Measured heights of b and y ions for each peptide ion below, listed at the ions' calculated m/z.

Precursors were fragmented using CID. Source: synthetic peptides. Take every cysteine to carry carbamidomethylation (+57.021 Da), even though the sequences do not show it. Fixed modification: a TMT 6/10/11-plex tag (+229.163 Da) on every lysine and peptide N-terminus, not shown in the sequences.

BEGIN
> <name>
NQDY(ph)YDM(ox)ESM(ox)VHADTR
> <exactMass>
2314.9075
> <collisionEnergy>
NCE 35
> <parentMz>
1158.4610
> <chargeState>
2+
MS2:
(344.213 0.020) [b1]
(391.194 0.010) [y3]
(462.231 0.050) [y4]
(472.272 0.040) [b2]
(587.299 0.390) [b3]
(599.290 0.110) [y5]
(698.358 0.050) [y6]
(830.328 0.050) [b4]
(845.393 0.040) [y7]
(932.425 0.180) [y8]
(993.392 0.090) [b5]
(1061.468 0.070) [y9]
(1071.405 0.030) [b15²⁺]
(1108.419 1.000) [b6]
(1208.503 0.370) [y10]
(1255.454 0.020) [b7]
(1323.530 0.030) [y11]
(1384.497 0.070) [b8]
(1471.529 0.020) [b9]
(1486.594 0.050) [y12]
(1618.564 0.030) [b10]
(1717.632 0.060) [b11]
(1729.623 0.100) [y13]
(1844.650 0.010) [y14]
(1854.691 0.070) [b12]
(1925.728 0.040) [b13]
END

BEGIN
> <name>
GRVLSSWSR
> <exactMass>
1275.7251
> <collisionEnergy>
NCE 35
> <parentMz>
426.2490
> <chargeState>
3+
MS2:
(131.579 0.030) [y2²⁺]
(175.119 0.170) [y1]
(222.150 0.300) [b2²⁺]
(262.151 0.090) [y2]
(268.135 0.020) [y4²⁺]
(271.684 0.040) [b3²⁺]
(287.192 0.030) [b1]
(311.651 0.020) [y5²⁺]
(328.226 0.070) [b4²⁺]
(368.193 0.010) [y6²⁺]
(371.742 0.050) [b5²⁺]
(415.258 0.290) [b6²⁺]
(417.727 0.060) [y7²⁺]
(443.293 0.030) [b2]
(448.230 0.240) [y3]
(495.778 0.060) [y8²⁺]
(508.298 0.370) [b7²⁺]
(535.262 0.410) [y4]
(542.361 0.010) [b3]
(551.814 1.000) [b8²⁺]
(622.294 0.540) [y5]
(735.378 0.100) [y6]
(829.509 0.030) [b6]
(834.447 0.080) [y7]
END

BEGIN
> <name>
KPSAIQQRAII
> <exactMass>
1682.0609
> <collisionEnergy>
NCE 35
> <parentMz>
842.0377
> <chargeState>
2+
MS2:
(472.324 0.020) [y4]
(542.350 0.030) [b6²⁺]
(587.428 0.630) [b1]
(600.383 0.020) [y5]
(606.379 0.070) [b7²⁺]
(684.481 0.220) [b2]
(719.948 0.250) [b9²⁺]
(728.441 0.090) [y6]
(771.513 0.020) [b3]
(776.490 0.430) [b10²⁺]
(912.562 0.030) [y8]
(955.634 0.060) [b5]
(999.595 0.020) [y9]
(1083.693 0.050) [b6]
(1096.647 1.000) [y10]
(1211.751 0.020) [b7]
END

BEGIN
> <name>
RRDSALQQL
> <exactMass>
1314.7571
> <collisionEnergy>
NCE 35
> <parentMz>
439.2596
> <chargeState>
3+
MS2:
(132.102 0.020) [y1]
(260.160 0.020) [y2]
(271.690 0.030) [b2²⁺]
(329.203 0.030) [b3²⁺]
(372.719 0.020) [b4²⁺]
(386.271 0.410) [b1]
(408.238 0.050) [b5²⁺]
(464.780 0.200) [b6²⁺]
(528.809 1.000) [b7²⁺]
(592.839 0.400) [b8²⁺]
(659.372 0.010) [y6]
END

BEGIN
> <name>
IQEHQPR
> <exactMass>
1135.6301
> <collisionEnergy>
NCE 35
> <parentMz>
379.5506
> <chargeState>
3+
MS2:
(175.119 0.200) [y1]
(269.148 0.420) [y4²⁺]
(272.172 0.810) [y2]
(333.670 0.040) [y5²⁺]
(343.254 0.310) [b1]
(369.211 1.000) [b4²⁺]
(397.699 0.020) [y6²⁺]
(400.230 0.800) [y3]
(433.240 0.710) [b5²⁺]
(471.313 0.260) [b2]
(481.766 0.080) [b6²⁺]
(537.289 0.260) [y4]
(600.355 0.610) [b3]
(666.332 0.050) [y5]
(737.414 0.110) [b4]
END

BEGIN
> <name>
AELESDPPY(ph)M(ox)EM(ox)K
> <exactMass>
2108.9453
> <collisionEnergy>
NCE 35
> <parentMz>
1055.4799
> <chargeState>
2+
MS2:
(376.276 0.020) [y1]
(430.250 0.020) [b2]
(543.334 0.010) [b3]
(672.377 0.040) [b4]
(759.409 0.020) [b5]
(874.436 1.000) [b6]
(1139.472 0.040) [y6]
(1236.524 0.530) [y7]
(1438.583 0.010) [y9]
END

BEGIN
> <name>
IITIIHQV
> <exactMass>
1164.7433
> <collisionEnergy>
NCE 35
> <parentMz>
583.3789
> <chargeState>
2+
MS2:
(246.145 0.050) [y2]
(248.648 0.020) [y4²⁺]
(343.254 0.610) [b1]
(383.204 0.140) [y3]
(456.338 0.030) [b2]
(460.810 0.470) [b6²⁺]
(496.288 0.050) [y4]
(524.839 1.000) [b7²⁺]
(557.386 0.040) [b3]
(670.470 0.140) [b4]
(710.420 0.060) [y6]
(783.554 0.500) [b5]
(823.504 0.610) [y7]
(920.613 0.230) [b6]
END

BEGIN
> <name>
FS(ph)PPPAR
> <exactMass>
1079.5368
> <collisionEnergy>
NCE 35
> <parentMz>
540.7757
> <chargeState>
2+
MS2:
(175.119 0.580) [y1]
(246.156 0.030) [y2]
(269.161 0.020) [y5²⁺]
(343.209 1.000) [y3]
(352.660 0.030) [y6²⁺]
(377.239 0.240) [b1]
(440.262 0.920) [y4]
(537.314 0.410) [y5]
(544.237 0.050) [b2]
(641.290 0.040) [b3]
(704.313 0.060) [y6]
(738.343 0.050) [b4]
(835.395 0.020) [b5]
(906.432 0.370) [b6]
END

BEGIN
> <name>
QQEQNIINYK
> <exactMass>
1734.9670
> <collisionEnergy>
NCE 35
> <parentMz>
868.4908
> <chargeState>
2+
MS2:
(358.229 0.350) [b1]
(376.276 0.530) [y1]
(486.287 0.310) [b2]
(497.300 0.010) [y6²⁺]
(539.339 0.590) [y2]
(615.330 0.610) [b3]
(653.382 1.000) [y3]
(689.880 0.010) [y9²⁺]
(743.389 0.330) [b4]
(766.466 0.850) [y4]
(857.431 0.460) [b5]
(879.550 0.230) [y5]
(970.516 0.830) [b6]
(993.593 0.370) [y6]
(1083.600 0.810) [b7]
(1121.652 0.440) [y7]
(1197.642 0.460) [b8]
(1250.694 0.280) [y8]
(1360.706 0.320) [b9]
(1378.753 0.450) [y9]
END

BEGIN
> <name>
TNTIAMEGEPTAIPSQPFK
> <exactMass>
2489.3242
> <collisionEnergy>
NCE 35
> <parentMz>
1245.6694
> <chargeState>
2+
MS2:
(376.276 0.040) [y1]
(445.261 0.010) [b2]
(523.344 0.010) [y2]
(546.308 0.050) [b3]
(620.397 0.280) [y3]
(659.393 0.090) [b4]
(730.430 0.120) [b5]
(748.456 0.020) [y4]
(835.488 0.030) [y5]
(861.470 0.110) [b6]
(916.477 0.020) [y15²⁺]
(932.540 1.000) [y6]
(990.513 0.210) [b7]
(1045.624 0.120) [y7]
(1047.534 0.060) [b8]
(1116.661 0.050) [y8]
(1176.577 0.530) [b9]
(1217.709 0.020) [y9]
(1314.762 0.290) [y10]
(1374.677 0.030) [b11]
(1443.804 0.020) [y11]
(1445.714 0.130) [b12]
(1500.826 0.100) [y12]
(1558.798 0.440) [b13]
(1629.869 0.030) [y13]
(1742.883 0.020) [b15]
(1760.909 0.030) [y14]
(1831.946 0.030) [y15]
(1870.942 0.050) [b16]
END

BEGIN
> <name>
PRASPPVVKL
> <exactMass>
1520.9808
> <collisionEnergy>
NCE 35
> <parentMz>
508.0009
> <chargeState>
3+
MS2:
(242.166 0.100) [b2²⁺]
(277.684 0.033) [b3²⁺]
(321.200 0.267) [b4²⁺]
(327.223 0.033) [b1]
(369.727 0.167) [b5²⁺]
(392.778 0.067) [y5²⁺]
(418.253 1.000) [b6²⁺]
(441.305 0.267) [y6²⁺]
(467.787 0.633) [b7²⁺]
(489.360 0.716) [y2]
(517.321 0.217) [b8²⁺]
(554.361 0.017) [b3]
(588.428 0.716) [y3]
(641.393 0.117) [b4]
(687.497 0.217) [y4]
(695.950 0.067) [b9²⁺]
(784.549 0.267) [y5]
(881.602 0.150) [y6]
(934.567 0.150) [b7]
(968.634 0.017) [y7]
(1033.636 0.050) [b8]
END

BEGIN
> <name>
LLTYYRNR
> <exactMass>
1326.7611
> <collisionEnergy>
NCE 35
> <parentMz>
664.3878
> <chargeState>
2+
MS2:
(289.162 0.067) [y2]
(343.254 0.300) [b1]
(445.263 0.067) [y3]
(456.338 0.233) [b2]
(493.264 0.033) [y7²⁺]
(520.311 0.300) [b6²⁺]
(557.386 0.167) [b3]
(577.332 1.000) [b7²⁺]
(608.326 0.100) [y4]
(720.449 0.133) [b4]
(771.390 0.100) [y5]
(872.437 0.167) [y6]
(883.513 0.133) [b5]
(985.521 0.167) [y7]
(1039.614 0.100) [b6]
(1153.657 0.267) [b7]
END

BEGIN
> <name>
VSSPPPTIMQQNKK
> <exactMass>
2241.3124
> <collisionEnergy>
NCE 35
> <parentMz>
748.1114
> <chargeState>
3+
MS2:
(329.239 0.110) [b1]
(376.276 0.080) [y1]
(416.271 0.090) [b2]
(424.292 0.020) [y3²⁺]
(488.321 0.040) [y4²⁺]
(503.303 0.240) [b3]
(552.351 0.070) [y5²⁺]
(600.355 0.020) [b4]
(617.871 0.060) [y6²⁺]
(674.413 0.070) [y7²⁺]
(697.408 0.030) [b5]
(724.937 0.020) [y8²⁺]
(733.534 0.130) [y2]
(773.463 0.100) [y9²⁺]
(821.989 0.290) [y10²⁺]
(847.577 0.080) [y3]
(870.516 1.000) [y11²⁺]
(895.509 0.050) [b7]
(914.032 0.140) [y12²⁺]
(934.029 0.100) [b13²⁺]
(957.548 0.380) [y13²⁺]
(975.635 0.080) [y4]
(1008.593 0.060) [b8]
(1103.694 0.060) [y5]
(1139.633 0.040) [b9]
(1234.734 0.050) [y6]
(1267.692 0.020) [b10]
(1545.919 0.030) [y9]
(1642.971 0.020) [y10]
END

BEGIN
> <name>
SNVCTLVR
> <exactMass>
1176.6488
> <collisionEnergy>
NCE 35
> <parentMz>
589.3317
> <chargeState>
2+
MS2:
(175.119 0.240) [y1]
(244.663 0.010) [y4²⁺]
(274.187 0.080) [y2]
(317.202 0.090) [b1]
(324.679 0.020) [y5²⁺]
(374.213 0.020) [y6²⁺]
(387.271 0.140) [y3]
(431.245 0.280) [b2]
(488.319 0.240) [y4]
(530.314 0.290) [b3]
(648.350 0.250) [y5]
(690.344 0.240) [b4]
(747.418 0.250) [y6]
(791.392 0.410) [b5]
(861.461 0.340) [y7]
(904.476 0.820) [b6]
(1003.544 1.000) [b7]
END